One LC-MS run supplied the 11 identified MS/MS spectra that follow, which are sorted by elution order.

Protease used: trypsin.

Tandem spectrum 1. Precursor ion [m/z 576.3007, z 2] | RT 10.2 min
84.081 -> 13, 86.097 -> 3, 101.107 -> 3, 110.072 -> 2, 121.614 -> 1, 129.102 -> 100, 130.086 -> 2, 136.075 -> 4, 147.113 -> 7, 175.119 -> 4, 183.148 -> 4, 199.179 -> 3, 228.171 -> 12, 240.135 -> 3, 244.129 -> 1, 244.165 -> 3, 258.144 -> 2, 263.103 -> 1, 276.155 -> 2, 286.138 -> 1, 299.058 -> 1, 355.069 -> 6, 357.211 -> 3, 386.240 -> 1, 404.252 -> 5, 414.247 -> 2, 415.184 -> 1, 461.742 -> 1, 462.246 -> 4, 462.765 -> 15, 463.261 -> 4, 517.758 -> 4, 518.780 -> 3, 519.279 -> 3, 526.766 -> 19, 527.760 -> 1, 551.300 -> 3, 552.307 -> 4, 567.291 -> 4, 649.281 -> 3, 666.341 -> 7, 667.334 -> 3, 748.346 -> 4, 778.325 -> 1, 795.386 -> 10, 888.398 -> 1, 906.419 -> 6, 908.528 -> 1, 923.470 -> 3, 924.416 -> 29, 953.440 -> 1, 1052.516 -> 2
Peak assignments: 147.11 y1 +K, 276.16 y2 +E, 404.25 y3 +K, 519.28 y4 +D, 666.34 y5 +F, 795.39 y6 +E, 924.42 y7 +E, 1052.52 y8 +K, 526.77 y8 2+, 228.17 b2 +VK, 357.21 b3 +E, 748.35 b6 +EFD, 129.10 y1-H2O, 130.09 y1-NH3, 258.14 y2-H2O, 386.24 y3-H2O, 906.42 y7-H2O, 517.76 y8-H2O 2+, 567.29 precursor-H2O 2+, 84.08 imm(K-NH3), 101.11 imm(K)
Assignment: VKEEFDKEK (99%)
Modifications: none; Elemental formula: C51H82N12O18; Precursor neutral mass: 1150.587 Da

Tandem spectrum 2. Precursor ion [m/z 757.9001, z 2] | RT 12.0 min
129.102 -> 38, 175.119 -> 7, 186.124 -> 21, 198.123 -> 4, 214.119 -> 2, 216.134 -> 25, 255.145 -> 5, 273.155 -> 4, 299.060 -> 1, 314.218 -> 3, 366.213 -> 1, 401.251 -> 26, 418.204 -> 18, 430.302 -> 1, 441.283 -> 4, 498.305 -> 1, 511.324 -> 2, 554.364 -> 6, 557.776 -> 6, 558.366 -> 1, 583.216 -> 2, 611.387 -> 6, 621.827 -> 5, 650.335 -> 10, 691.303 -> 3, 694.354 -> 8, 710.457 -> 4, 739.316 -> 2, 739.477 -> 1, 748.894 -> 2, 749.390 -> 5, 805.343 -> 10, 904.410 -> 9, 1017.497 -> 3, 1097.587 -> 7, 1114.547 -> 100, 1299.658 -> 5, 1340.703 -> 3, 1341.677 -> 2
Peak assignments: 175.12 y1 +R, 418.20 y4 +AGD, 691.30 y7 +SAD, 805.34 y8 +N, 904.41 y9 +V, 1017.50 y10 +I, 1114.55 y11 +P, 557.78 y11 2+, 621.83 y12 2+ +K, 1299.66 y13 +G, 650.34 y13 2+, 216.13 b2 +SK, 273.16 b3 +G, 401.25 b4 +K, 498.31 b5 +P, 611.39 b6 +I, 710.46 b7 +V, 1097.59 b11, 198.12 b2-H2O, 255.15 b3-H2O, 748.89 precursor-H2O 2+, 749.39 precursor-NH3 2+, 186.12 int(KG), 214.12 int(VN), 314.22 int(KGK)
Assignment: SKGKPIVNSADAGDR (99%)
Modifications: none; Elemental formula: C62H107N21O23; Precursor neutral mass: 1513.786 Da

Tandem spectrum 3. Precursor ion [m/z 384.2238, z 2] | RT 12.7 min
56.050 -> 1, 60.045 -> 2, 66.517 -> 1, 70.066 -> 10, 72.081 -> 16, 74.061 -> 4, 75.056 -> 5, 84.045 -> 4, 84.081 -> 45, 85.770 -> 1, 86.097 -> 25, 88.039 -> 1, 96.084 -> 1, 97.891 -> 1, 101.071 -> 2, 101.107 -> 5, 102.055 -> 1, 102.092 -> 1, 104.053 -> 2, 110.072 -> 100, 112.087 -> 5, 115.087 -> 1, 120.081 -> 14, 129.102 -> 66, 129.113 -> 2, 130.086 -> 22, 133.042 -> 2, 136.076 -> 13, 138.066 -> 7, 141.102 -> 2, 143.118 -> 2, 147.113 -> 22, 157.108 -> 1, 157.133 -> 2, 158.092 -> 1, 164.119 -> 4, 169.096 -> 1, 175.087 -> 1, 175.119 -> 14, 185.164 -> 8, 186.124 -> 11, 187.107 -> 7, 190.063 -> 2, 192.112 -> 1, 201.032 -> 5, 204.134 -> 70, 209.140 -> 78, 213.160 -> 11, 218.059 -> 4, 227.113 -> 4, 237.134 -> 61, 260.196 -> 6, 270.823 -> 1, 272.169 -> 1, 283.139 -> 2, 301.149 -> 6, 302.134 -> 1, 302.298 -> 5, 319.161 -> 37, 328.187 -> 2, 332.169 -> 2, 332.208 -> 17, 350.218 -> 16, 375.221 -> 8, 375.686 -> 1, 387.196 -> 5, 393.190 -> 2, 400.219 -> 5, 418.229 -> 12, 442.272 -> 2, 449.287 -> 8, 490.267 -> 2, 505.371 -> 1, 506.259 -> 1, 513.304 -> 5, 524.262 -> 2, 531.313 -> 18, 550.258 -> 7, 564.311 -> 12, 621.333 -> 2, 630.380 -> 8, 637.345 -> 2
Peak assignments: 147.11 y1 +K, 418.23 y4 +EAA, 531.31 y5 +I, 630.38 y6 +V, 237.13 b2 +HV, 350.22 b3 +I, 621.33 b6 +EAA, 129.10 y1-H2O, 130.09 y1-NH3, 400.22 y4-H2O, 513.30 y5-H2O, 332.21 b3-H2O, 209.14 a2, 375.22 precursor-H2O 2+, 185.16 int(VI-CO), 213.16 int(VI), 72.08 imm(V), 84.05 imm(E-H2O), 84.08 imm(K-NH3), 86.10 imm(L/I), 101.11 imm(K), 102.06 imm(E), 110.07 imm(H)
Assignment: HVIEAAK (90%)
Modifications: none; Elemental formula: C34H58N10O10; Precursor neutral mass: 766.433 Da

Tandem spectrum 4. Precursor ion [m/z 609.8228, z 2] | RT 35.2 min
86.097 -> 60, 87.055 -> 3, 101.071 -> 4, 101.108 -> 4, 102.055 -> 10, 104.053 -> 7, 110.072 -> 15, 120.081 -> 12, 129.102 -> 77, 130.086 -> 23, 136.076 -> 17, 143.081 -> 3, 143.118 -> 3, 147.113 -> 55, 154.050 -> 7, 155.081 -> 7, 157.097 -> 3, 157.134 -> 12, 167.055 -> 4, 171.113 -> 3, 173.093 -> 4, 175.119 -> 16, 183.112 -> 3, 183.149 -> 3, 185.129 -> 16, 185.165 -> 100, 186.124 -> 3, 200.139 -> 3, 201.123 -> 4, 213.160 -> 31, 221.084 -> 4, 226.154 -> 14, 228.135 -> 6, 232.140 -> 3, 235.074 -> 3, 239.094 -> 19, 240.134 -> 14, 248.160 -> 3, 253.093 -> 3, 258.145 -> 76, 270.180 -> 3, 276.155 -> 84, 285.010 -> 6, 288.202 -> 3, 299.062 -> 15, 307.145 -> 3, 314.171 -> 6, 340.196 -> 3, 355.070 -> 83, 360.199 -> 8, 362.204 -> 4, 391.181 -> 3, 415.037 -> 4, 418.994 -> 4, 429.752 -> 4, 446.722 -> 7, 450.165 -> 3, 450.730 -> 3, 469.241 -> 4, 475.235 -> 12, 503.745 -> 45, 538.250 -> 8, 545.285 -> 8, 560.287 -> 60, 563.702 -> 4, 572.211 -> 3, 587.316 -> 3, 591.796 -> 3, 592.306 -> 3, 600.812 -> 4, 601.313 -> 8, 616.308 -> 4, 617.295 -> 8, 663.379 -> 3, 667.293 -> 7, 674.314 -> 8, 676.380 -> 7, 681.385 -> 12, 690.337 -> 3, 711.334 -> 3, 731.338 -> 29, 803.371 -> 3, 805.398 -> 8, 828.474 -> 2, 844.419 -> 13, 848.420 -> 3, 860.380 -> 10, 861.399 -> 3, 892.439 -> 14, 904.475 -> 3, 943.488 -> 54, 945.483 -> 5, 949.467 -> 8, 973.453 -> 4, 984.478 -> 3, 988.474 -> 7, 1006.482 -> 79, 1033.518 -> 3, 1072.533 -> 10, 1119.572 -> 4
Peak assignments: 147.11 y1 +K, 276.16 y2 +E, 391.18 y3 +D, 538.25 y4 +F, 667.29 y5 +E, 892.44 y7 +PK, 446.72 y7 2+, 949.47 y8 +G, 475.24 y8 2+, 1006.48 y9 +G, 503.75 y9 2+, 1119.57 y10 +L, 560.29 y10 2+, 213.16 b2 +VL, 270.18 b3 +G, 943.49 b9, 1072.53 b10 +E, 129.10 y1-H2O, 130.09 y1-NH3, 258.15 y2-H2O, 988.47 y9-H2O, 663.38 b7-H2O, 185.17 a2, 600.81 precursor-H2O 2+, 601.31 precursor-NH3 2+, 143.12 int(LG-CO), 155.08 int(GP), 171.11 int(LG), 226.15 int(PK), 228.14 int(LGG), 340.20 int(GGPK), 617.30 int(PKEFD), 86.10 imm(L/I), 101.11 imm(K), 102.06 imm(E), 120.08 imm(F)
Assignment: VLGGPKEFDEK (99%)
Modifications: none; Elemental formula: C55H87N13O18; Precursor neutral mass: 1217.631 Da

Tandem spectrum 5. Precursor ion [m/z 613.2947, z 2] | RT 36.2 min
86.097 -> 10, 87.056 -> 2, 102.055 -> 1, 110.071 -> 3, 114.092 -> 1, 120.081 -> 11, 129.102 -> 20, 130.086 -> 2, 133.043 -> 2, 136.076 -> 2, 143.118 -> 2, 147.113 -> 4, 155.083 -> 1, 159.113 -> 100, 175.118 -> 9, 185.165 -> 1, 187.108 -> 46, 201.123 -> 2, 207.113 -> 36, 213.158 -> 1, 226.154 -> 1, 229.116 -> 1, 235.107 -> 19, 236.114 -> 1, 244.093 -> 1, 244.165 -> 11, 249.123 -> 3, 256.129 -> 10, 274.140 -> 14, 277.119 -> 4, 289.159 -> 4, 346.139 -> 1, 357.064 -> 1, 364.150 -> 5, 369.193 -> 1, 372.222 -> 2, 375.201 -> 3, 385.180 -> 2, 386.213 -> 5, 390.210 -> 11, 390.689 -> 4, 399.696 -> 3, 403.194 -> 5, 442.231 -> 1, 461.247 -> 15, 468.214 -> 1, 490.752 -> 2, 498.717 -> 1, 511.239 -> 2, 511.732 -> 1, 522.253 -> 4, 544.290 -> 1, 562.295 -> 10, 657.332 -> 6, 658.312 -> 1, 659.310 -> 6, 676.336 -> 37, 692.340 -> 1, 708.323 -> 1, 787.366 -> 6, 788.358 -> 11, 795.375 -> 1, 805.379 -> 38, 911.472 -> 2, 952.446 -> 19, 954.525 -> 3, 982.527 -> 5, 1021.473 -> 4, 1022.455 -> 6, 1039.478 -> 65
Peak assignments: 175.12 y1 +R, 289.16 y2 +N, 390.21 y3 +T, 461.25 y4 +A, 562.30 y5 +T, 676.34 y6 +N, 805.38 y7 +E, 403.19 y7 2+, 952.45 y8 +F, 1039.48 y9 +S, 187.11 b2 +SV, 274.14 b3 +S, 659.31 y6-NH3, 787.37 y7-H2O, 788.36 y7-NH3, 468.21 y8-NH3 2+, 1021.47 y9-H2O, 1022.46 y9-NH3, 511.24 y9-H2O 2+, 511.73 y9-NH3 2+, 256.13 b3-H2O, 159.11 a2, 207.11 int(SF-CO), 235.11 int(SF), 244.09 int(EN), 249.12 int(FE-CO), 277.12 int(FE), 346.14 int(SFE-H2O), 364.15 int(SFE), 87.06 imm(N), 102.06 imm(E), 120.08 imm(F)
Assignment: SVSFENTATNR (99%)
Modifications: none; Elemental formula: C50H80N16O20; Precursor neutral mass: 1224.575 Da

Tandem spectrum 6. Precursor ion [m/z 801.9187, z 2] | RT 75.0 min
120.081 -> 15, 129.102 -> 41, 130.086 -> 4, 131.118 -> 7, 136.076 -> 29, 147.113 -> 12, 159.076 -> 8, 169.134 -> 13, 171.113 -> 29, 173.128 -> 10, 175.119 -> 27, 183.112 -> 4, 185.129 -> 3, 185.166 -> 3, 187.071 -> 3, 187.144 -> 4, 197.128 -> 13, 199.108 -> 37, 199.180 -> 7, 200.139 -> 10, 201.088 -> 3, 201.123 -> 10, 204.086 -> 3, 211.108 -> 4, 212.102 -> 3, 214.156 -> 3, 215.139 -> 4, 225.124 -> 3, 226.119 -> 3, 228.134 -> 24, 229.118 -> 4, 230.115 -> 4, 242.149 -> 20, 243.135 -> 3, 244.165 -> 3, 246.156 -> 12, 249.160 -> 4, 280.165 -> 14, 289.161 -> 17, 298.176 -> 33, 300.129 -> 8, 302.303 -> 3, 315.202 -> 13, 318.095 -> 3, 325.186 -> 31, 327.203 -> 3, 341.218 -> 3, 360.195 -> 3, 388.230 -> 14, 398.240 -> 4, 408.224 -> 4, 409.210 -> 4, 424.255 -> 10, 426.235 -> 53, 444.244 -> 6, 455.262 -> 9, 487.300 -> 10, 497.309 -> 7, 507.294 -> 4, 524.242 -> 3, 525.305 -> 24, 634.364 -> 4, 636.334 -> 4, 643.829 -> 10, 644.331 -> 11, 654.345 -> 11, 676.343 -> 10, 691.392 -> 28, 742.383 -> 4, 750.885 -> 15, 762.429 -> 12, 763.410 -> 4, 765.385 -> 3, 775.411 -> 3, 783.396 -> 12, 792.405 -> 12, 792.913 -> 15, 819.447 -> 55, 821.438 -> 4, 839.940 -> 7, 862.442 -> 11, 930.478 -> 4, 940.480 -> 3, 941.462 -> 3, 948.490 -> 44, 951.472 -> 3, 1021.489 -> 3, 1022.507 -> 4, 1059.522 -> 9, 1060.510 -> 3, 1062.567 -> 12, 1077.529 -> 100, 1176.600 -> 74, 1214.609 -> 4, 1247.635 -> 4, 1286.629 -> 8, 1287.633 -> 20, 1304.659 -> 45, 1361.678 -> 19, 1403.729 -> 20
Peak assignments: 175.12 y1 +R, 246.16 y2 +A, 676.34 y6, 775.41 y7 +V, 862.44 y8 +S, 1062.57 y10 +IS, 1247.64 y12 +GQ, 1361.68 y13 +N, 242.15 b2 +IQ, 225.12 b2-NH3, 524.24 b5-NH3, 214.16 a2, 792.91 precursor-H2O 2+
Assignment: IQNGQISSVALMDAR (90%)
Modifications: none; Elemental formula: C66H115N21O23S; Precursor neutral mass: 1601.823 Da

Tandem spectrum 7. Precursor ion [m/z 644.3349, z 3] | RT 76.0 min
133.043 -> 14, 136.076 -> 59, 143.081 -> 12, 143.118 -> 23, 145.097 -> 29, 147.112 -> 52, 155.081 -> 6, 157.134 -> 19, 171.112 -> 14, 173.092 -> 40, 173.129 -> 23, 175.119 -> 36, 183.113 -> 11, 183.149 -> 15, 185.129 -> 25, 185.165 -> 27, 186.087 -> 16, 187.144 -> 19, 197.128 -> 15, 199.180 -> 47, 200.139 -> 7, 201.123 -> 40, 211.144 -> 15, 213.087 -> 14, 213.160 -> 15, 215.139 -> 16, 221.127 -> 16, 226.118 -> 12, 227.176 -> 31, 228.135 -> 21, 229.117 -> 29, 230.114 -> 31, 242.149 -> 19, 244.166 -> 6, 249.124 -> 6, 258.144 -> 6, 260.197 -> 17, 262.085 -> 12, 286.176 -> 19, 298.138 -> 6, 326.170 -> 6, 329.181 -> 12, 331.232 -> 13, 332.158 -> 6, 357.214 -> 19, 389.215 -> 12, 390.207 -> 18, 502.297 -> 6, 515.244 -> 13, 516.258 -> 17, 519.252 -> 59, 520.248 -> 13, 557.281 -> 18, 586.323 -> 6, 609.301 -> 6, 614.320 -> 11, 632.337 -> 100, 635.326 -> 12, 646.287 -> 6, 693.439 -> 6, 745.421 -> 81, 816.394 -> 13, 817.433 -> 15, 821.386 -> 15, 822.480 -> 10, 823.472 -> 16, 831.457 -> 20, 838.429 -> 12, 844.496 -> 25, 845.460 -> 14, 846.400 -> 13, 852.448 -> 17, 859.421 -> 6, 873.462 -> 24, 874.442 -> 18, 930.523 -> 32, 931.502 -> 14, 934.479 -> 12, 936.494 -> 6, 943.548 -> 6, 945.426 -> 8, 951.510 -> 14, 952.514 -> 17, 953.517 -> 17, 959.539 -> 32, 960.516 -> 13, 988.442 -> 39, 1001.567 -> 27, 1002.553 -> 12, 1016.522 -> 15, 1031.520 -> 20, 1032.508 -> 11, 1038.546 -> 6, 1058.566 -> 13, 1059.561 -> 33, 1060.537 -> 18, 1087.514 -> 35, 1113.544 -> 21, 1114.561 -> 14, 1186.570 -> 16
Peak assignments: 175.12 y1 +R, 390.21 y3 +NT, 519.25 y4 +E, 632.34 y5 +L, 745.42 y6 +L, 844.50 y7 +V, 943.55 y8 +V, 1058.57 y9 +D, 143.08 b2 +AA, 242.15 b3 +V, 816.39 b8, 988.44 b10 +GD, 1087.51 b11 +V, 1186.57 b12 +V, 614.32 y5-H2O
Assignment: AAVAEMKDGDVVLLENTR (99%)
Modifications: none; Elemental formula: C81H139N23O29S; Precursor neutral mass: 1929.983 Da

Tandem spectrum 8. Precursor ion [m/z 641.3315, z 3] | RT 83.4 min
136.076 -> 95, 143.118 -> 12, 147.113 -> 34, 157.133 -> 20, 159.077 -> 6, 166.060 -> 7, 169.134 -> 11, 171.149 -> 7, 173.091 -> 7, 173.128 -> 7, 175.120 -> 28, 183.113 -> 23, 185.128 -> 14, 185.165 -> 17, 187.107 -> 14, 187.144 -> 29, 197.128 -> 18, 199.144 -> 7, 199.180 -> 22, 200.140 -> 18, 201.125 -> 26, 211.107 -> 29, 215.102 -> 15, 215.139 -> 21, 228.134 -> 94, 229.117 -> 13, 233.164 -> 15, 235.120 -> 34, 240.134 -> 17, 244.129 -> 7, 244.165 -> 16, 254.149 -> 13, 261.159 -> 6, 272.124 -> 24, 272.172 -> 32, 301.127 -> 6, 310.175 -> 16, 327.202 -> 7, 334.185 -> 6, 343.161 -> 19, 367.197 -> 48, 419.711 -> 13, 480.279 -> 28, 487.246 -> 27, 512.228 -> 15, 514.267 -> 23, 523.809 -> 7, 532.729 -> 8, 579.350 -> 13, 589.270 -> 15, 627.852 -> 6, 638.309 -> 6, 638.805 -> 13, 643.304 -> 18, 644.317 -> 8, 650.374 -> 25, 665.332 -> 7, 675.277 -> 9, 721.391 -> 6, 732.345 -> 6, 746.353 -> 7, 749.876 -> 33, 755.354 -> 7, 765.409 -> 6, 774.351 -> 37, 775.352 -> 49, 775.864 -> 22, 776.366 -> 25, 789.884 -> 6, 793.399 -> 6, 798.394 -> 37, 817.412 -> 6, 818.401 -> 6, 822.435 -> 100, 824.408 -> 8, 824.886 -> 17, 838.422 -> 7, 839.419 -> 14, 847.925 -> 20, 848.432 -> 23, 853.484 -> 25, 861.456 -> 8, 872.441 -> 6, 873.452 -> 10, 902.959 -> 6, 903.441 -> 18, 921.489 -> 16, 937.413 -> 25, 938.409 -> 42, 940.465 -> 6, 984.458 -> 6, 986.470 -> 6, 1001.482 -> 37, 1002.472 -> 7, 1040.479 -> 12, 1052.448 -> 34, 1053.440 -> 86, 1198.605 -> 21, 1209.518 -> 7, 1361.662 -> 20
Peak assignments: 147.11 y1 +K, 310.18 y2 +Y, 367.20 y3 +G, 480.28 y4 +L, 579.35 y5 +V, 765.41 y7 +DA, 822.44 y8 +G, 921.49 y9 +V, 1198.61 y11 +NY, 1361.66 y12 +Y, 749.88 y13 2+ +H, 798.39 y14 2+ +P, 847.93 y15 2+ +V, 228.13 b2 +VQ, 327.20 b3 +V, 838.42 b7, 419.71 b7 2+, 1001.48 b8 +Y, 789.88 y14-NH3 2+, 839.42 y15-NH3 2+, 902.96 y16-H2O 2+, 903.44 y16-NH3 2+, 211.11 b2-NH3, 984.46 b8-NH3, 200.14 a2, 272.12 int(VGD), 334.19 int(VPH), 343.16 int(VGDA), 512.23 int(PHYN), 774.35 int(PHYNYV), 136.08 imm(Y), 848.43 y15 2+ 13C
Assignment: VQVPHYNYVGDAVLGYK (99%)
Modifications: none; Elemental formula: C90H132N22O25; Precursor neutral mass: 1920.973 Da

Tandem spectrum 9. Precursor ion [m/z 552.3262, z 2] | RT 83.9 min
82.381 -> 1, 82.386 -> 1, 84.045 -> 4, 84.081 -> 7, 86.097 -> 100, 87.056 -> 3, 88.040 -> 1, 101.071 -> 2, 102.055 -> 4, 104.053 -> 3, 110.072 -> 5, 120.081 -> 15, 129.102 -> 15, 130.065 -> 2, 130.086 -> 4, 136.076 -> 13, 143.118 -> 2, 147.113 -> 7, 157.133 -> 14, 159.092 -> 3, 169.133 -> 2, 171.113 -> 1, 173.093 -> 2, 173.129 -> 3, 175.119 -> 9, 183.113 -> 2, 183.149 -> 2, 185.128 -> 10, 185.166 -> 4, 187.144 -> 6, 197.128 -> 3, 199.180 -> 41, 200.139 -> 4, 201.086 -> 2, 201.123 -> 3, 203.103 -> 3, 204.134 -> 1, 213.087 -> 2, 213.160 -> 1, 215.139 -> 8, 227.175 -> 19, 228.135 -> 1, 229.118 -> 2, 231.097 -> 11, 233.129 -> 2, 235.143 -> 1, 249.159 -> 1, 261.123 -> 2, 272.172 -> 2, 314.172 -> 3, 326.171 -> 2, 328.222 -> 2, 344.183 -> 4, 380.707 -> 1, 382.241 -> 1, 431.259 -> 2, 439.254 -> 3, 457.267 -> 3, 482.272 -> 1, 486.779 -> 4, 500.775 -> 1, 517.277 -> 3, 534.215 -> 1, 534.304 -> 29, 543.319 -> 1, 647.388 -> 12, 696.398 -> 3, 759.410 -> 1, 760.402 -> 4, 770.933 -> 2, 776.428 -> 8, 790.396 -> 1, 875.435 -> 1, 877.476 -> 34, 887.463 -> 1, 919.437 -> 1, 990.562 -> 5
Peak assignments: 175.12 y1 +R, 534.30 y4 +PYV, 647.39 y5 +I, 776.43 y6 +E, 877.48 y7 +T, 990.56 y8 +L, 227.18 b2 +IL, 328.22 b3 +T, 457.27 b4 +E, 517.28 y4-NH3, 759.41 y6-NH3, 486.78 y8-H2O 2+, 439.25 b4-H2O, 199.18 a2, 543.32 precursor-H2O 2+, 187.14 int(LT-CO), 197.13 int(LT-H2O), 203.10 int(TE-CO), 213.09 int(TE-H2O), 215.14 int(LT), 231.10 int(TE), 233.13 int(PY-CO), 261.12 int(PY), 326.17 int(LTE-H2O), 344.18 int(LTE), 84.05 imm(E-H2O), 86.10 imm(L/I), 102.06 imm(E), 136.08 imm(Y)
Assignment: ILTEIPYVR (99%)
Modifications: none; Elemental formula: C52H86N12O14; Precursor neutral mass: 1102.638 Da

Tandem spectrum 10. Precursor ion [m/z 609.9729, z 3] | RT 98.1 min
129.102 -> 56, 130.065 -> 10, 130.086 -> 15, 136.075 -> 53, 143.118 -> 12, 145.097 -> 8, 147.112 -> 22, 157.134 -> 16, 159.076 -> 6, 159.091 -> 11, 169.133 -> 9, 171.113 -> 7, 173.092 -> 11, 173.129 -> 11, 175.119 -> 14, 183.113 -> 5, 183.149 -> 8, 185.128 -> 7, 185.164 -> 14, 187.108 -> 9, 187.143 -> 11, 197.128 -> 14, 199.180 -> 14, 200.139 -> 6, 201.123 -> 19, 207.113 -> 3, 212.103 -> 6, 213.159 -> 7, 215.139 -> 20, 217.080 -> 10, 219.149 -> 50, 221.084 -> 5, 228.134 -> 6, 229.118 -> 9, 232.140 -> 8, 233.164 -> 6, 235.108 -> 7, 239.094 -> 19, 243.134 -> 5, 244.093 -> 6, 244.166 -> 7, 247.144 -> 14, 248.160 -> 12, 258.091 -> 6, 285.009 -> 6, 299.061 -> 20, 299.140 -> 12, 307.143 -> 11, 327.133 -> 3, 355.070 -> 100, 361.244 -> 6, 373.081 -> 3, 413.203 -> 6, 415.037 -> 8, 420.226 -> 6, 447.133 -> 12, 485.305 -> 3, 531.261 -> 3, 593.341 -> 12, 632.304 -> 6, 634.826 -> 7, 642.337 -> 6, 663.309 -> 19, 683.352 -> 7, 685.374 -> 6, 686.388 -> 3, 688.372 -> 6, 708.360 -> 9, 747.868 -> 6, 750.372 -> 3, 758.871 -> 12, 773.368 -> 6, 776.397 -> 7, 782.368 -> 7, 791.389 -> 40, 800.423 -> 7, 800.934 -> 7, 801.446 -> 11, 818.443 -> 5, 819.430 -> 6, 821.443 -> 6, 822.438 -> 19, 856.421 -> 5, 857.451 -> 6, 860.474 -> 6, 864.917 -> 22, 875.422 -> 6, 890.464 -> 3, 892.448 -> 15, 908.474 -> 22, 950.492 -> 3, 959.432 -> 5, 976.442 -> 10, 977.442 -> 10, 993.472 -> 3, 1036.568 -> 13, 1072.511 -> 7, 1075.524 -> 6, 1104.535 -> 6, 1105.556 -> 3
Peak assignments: 147.11 y1 +K, 248.16 y2 +T, 361.24 y3 +L, 708.36 y6 +DTM, 821.44 y7 +L, 908.47 y8 +S, 1036.57 y9 +K, 683.35 y12 2+ +DDV, 747.87 y13 2+ +E, 791.39 y14 2+ +S, 864.92 y15 2+ +F, 247.14 b2 +VF, 129.10 y1-H2O, 130.09 y1-NH3, 890.46 y8-H2O, 782.37 b14-NH3 2+, 219.15 a2, 447.13 int(SEDD)
Assignment: VFSEDDVKSLDTMLTK (99%)
Modifications: none; Elemental formula: C79H130N18O29S; Precursor neutral mass: 1826.897 Da

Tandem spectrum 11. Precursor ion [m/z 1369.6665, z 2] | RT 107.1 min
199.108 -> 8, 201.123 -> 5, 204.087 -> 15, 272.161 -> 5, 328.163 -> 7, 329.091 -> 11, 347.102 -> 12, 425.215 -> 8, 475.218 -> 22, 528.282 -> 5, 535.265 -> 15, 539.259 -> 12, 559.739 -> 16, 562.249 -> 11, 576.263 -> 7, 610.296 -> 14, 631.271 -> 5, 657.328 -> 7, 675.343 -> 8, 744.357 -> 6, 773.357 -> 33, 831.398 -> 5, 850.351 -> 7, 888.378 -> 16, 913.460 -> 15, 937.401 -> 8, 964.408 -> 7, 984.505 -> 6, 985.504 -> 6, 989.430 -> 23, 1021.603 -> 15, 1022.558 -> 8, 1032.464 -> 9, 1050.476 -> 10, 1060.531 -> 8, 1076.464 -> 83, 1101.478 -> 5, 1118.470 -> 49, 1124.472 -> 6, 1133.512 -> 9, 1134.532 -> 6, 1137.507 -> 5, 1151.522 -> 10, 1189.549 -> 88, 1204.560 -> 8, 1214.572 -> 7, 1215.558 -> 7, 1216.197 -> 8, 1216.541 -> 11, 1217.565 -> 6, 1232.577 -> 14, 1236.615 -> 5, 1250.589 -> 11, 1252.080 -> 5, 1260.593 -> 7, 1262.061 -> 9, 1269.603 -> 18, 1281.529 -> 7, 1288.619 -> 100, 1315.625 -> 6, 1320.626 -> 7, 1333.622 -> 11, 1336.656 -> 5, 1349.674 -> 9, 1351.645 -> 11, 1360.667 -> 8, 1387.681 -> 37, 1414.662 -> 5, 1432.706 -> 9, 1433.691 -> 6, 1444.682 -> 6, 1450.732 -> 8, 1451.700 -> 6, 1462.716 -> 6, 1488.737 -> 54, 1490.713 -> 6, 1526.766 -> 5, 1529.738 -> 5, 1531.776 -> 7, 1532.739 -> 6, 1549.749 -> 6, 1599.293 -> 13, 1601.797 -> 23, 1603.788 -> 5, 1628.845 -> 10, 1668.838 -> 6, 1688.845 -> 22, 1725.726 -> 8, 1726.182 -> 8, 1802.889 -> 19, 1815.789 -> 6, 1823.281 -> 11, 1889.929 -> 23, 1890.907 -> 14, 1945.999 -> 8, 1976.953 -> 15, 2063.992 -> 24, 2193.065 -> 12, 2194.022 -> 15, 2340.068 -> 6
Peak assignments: 425.22 y3 +SYR, 539.26 y4 +N, 610.30 y5 +A, 773.36 y6 +Y, 888.38 y7 +D, 989.43 y8 +T, 1076.46 y9 +S, 1189.55 y10 +L, 1288.62 y11 +V, 1387.68 y12 +V, 1488.74 y13 +T, 1601.80 y14 +L, 1688.85 y15 +S, 1802.89 y16 +N, 1889.93 y17 +S, 1976.95 y18 +S, 2063.99 y19 +S, 1269.60 y23 2+, 201.12 b2 +VT, 675.34 b6, 1050.48 b10, 1137.51 b11 +S, 1250.59 b12 +L, 1351.65 b13 +T, 1260.59 y23-H2O 2+, 528.28 b5-H2O, 657.33 b6-H2O, 744.36 b7-H2O, 831.40 b8-H2O, 1032.46 b10-H2O, 1232.58 b12-H2O, 1333.62 b13-H2O, 1432.71 b14-H2O, 1433.69 b14-NH3, 1531.78 b15-H2O, 1532.74 b15-NH3, 1360.67 precursor-H2O 2+, 199.11 int(TP), 475.22 int(PTFE), 562.25 int(PTFES)
Assignment: VTPTFESSSNSLTVVLSTDYANSYR (99%)
Modifications: none; Elemental formula: C119H184N30O44; Precursor neutral mass: 2737.318 Da